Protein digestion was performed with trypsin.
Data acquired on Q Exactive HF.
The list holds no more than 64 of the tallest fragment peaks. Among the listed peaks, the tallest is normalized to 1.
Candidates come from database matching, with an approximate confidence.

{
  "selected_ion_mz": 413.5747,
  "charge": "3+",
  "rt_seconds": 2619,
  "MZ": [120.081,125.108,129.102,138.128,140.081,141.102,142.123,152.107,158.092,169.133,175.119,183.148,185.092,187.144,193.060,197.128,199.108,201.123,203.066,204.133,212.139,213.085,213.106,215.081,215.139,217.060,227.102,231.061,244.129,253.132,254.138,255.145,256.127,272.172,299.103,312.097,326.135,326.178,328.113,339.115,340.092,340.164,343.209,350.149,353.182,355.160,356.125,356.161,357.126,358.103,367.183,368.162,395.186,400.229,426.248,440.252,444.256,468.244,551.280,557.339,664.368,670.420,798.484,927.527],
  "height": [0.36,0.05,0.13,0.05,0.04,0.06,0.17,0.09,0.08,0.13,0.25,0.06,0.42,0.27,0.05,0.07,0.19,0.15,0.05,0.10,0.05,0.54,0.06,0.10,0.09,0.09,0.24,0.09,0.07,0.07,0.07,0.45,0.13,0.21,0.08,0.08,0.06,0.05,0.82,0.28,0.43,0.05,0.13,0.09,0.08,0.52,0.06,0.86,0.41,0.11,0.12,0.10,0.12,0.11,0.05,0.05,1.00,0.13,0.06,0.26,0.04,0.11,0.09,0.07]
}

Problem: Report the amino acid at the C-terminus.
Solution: Arginine, symbol R.

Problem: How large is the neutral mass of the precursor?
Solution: It is 1237.702 Da, since (m/z − 1.00728) × 3 gives that value.

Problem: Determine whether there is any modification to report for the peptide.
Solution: No, none.

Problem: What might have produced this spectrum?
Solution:
1) LTPEQLITAPR [0.99]

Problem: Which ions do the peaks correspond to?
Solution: 158.092 is y1-NH3, 175.119 is y1, 187.144 is a2, 197.128 is b2-H2O, 215.139 is b2, 255.145 is y2-NH3, 272.172 is y2, 343.209 is y3, 355.160 is internal PEQ, 426.248 is y4-H2O, 444.256 is y4, 468.244 is internal PEQL, 551.280 is b5-H2O, 557.339 is y5, 664.368 is b6-H2O, 670.420 is y6, 798.484 is y7, 927.527 is y8

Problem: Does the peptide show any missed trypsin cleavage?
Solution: Missed cleavages: none.